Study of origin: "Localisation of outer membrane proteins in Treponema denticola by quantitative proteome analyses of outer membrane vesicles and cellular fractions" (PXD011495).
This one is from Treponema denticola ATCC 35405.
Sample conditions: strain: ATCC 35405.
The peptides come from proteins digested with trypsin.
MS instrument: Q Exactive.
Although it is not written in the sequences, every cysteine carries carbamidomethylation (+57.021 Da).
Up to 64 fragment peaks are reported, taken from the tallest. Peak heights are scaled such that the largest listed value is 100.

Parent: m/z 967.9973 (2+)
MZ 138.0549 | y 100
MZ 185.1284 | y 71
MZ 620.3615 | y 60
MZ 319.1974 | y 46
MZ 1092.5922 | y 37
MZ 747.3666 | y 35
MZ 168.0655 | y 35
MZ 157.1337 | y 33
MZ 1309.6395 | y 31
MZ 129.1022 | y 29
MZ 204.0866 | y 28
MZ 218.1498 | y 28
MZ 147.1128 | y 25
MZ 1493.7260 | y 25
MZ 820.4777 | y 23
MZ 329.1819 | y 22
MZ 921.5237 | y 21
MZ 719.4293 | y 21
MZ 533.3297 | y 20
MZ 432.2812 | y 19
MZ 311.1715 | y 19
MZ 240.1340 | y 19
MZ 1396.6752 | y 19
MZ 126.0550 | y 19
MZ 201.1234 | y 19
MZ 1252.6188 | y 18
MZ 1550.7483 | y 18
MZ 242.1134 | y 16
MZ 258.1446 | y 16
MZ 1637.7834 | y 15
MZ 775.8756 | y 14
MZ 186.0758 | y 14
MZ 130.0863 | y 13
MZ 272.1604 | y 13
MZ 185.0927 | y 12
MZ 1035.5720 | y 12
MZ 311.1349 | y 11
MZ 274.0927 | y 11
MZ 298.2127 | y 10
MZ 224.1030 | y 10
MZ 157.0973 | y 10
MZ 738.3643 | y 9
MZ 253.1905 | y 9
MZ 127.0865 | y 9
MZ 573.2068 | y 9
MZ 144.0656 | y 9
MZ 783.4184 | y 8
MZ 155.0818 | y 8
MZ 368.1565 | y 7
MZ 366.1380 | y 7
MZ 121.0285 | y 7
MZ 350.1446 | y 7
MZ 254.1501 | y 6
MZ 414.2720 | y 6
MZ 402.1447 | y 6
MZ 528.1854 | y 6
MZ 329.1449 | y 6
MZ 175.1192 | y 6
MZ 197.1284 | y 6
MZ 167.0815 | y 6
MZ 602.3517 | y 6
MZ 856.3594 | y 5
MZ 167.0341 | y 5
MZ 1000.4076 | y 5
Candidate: IAISGPSGCGNTTVSTLTAK, confident
Calculated mass: 1933.9779 Da | Error: +1.1 ppm | Bond coverage: 18 of 19 | Protein's organism: Treponema denticola | Measured neutral mass: 1933.980 Da | Stretches of unproven order: I1-A2
Peak annotations: {"b2": 185.1284, "y6": 620.3615, "y3": 319.1974, "y11": 1092.5922, "y15++": 747.3666, "a2": 157.1337, "y13": 1309.6395, "y1-H2O": 129.1022, "y2": 218.1498, "y1": 147.1128, "y15": 1493.7260, "y8": 820.4777, "AISG internal": 329.1819, "y9": 921.5237, "y7": 719.4293, "y5": 533.3297, "y4": 432.2812, "ISG-H2O internal": 240.1340, "y14": 1396.6752, "y2-NH3": 201.1234, "y12": 1252.6188, "y16": 1550.7483, "SGP internal": 242.1134, "ISG internal": 258.1446, "y17": 1637.7834, "y16++": 775.8756, "y1-NH3": 130.0863, "AIS internal": 272.1604, "PS internal": 185.0927, "y10": 1035.5720, "b3": 298.2127, "SGP-H2O internal": 224.1030, "PS-CO internal": 157.0973, "y15-H2O++": 738.3643, "GP-CO internal": 127.0865, "PSGCGN internal": 573.2068, "GP internal": 155.0818, "AIS-H2O internal": 254.1501, "y4-H2O": 414.2720, "PSGC internal": 402.1447, "SGPS internal": 329.1449, "PS-H2O internal": 167.0815, "y6-H2O": 602.3517}